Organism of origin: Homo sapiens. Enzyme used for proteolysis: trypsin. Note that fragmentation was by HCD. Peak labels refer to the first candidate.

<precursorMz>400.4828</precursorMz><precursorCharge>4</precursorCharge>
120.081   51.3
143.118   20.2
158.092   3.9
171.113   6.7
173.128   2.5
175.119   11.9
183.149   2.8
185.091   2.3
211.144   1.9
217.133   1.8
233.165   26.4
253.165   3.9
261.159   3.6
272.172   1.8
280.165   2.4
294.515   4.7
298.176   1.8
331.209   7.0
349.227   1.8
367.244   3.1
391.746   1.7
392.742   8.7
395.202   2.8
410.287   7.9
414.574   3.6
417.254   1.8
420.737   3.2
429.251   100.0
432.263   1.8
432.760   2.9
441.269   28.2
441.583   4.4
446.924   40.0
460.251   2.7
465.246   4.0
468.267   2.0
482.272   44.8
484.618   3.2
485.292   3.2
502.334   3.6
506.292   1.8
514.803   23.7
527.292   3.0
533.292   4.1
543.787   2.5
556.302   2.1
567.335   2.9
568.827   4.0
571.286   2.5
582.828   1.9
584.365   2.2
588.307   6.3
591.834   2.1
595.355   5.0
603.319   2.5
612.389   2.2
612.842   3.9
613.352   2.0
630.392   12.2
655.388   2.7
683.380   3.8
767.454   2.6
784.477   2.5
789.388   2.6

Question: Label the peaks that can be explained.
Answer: 175.119: y1; 331.209: y3; 460.251: y4; 588.307: y5; 429.251: y7(2+); 414.574: y10(3+); 446.924: y11(3+); 484.618: y12(3+); 261.159: b2; 158.092: y1-17; 571.286: y5-17; 420.737: y7-17(2+); 556.302: y9-17(2+); 612.842: y10-17(2+); 233.165: a2; 183.149: int. LP-28; 211.144: int. LP; 367.244: int. PLR; 482.272: int. PLRD; 527.292: int. LRQE; 595.355: int. PLRDL; 120.081: F immonium

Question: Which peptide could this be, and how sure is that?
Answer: FLPLRDLRQEGVR - high

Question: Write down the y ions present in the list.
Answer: y1, y3, y4, y5, y7, y10, y11 and y12.

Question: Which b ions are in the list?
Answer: b2.

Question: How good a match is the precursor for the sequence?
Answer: m/z calculated: 400.4836. Resulting error: -2.0 ppm.